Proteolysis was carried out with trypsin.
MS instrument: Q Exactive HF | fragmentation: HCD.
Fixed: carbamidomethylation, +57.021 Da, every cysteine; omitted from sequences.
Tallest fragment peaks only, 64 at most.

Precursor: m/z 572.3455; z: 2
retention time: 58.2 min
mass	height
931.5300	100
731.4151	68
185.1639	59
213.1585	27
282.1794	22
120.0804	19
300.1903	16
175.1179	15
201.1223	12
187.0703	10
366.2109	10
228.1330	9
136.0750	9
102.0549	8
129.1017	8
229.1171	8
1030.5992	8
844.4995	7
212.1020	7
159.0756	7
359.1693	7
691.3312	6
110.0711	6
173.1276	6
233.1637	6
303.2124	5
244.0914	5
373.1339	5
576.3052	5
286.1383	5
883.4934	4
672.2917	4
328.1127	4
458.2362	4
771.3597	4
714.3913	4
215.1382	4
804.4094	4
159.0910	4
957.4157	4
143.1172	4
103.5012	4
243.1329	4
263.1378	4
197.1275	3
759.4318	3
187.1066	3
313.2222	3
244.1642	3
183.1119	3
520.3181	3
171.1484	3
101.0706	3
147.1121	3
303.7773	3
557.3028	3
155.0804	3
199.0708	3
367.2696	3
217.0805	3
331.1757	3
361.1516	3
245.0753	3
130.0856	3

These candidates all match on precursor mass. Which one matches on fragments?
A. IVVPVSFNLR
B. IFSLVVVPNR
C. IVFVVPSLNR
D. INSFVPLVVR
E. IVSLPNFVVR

Answer: E
In terms of matched b and y ions, the counts are 4 for A, 2 for B, 4 for C, 3 for D and 9 for E.

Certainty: very strong
Assigned peaks: 175.12: y1 | 520.32: y4 | 731.42: y6 | 366.21: y6 2+ | 844.50: y7 | 931.53: y8 | 1030.60: y9 | 213.16: b2 | 300.19: b3 | 714.39: y6-NH3 | 282.18: b3-H2O | 185.16: a2 | 173.13: internal-SL-CO | 183.11: internal-SL-H2O | 187.11: internal-VS | 201.12: internal-SL | 212.10: internal-PN | 359.17: internal-PNF | 458.24: internal-PNFV | 557.30: internal-PNFVV | 120.08: imm(F)